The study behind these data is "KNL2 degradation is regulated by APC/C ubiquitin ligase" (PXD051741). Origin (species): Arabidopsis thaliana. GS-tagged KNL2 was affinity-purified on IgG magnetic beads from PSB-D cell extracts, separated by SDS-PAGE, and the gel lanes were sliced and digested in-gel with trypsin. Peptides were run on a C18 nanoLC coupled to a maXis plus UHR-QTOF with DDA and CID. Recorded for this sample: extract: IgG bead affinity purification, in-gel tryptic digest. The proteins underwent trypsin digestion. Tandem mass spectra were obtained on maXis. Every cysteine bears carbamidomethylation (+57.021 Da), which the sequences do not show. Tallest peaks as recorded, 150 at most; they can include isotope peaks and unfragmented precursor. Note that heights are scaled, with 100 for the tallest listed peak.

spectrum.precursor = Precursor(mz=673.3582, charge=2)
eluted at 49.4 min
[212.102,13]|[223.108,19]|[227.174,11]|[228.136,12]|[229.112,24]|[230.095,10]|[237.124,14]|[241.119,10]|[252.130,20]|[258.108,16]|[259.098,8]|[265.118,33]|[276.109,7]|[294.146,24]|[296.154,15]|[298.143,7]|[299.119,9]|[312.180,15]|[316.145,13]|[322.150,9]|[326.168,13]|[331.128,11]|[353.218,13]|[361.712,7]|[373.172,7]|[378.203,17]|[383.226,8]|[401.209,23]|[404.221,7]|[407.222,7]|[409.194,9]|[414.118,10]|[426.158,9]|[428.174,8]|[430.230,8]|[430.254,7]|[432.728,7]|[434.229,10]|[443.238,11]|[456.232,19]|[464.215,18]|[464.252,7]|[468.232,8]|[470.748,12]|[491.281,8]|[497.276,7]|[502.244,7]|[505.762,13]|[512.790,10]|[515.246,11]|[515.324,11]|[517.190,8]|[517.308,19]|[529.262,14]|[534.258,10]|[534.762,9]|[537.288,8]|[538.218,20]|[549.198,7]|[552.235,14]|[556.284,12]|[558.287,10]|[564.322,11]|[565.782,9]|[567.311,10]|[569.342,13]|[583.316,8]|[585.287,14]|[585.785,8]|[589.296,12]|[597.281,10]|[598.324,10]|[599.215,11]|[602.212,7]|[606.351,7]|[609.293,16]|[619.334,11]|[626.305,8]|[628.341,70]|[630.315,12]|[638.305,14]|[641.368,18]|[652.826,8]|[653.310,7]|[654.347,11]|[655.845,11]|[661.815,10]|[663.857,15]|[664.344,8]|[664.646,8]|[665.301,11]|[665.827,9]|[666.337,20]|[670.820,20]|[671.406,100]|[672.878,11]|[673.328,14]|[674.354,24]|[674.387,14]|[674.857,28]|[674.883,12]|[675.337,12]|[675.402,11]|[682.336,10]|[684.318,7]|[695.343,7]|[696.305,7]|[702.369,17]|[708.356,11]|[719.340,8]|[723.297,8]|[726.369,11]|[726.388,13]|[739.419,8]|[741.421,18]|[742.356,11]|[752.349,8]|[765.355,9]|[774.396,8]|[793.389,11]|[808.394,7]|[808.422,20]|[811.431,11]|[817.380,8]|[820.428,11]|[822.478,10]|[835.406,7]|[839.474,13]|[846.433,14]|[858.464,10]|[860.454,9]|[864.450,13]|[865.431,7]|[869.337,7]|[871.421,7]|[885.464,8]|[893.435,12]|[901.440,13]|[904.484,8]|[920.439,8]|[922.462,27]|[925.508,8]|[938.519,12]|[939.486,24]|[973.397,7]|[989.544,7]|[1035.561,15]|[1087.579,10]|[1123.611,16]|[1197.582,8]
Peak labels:
223.108: y2
294.146: y3
407.222: y4
464.252: y5
860.454: y9
583.316: b5
811.431: b7
939.486: b9
1123.611: b11
212.102: b2-H2O
864.450: b8-H2O
865.431: b8-NH3
432.728: b8-H2O²⁺
922.462: b9-NH3
1035.561: b10-NH3
664.344: precursor-H2O²⁺
Best match: QTQKPDLAGLAGF
Conf.: likely, 75%
Could also be: something unlisted, unlikely, 25%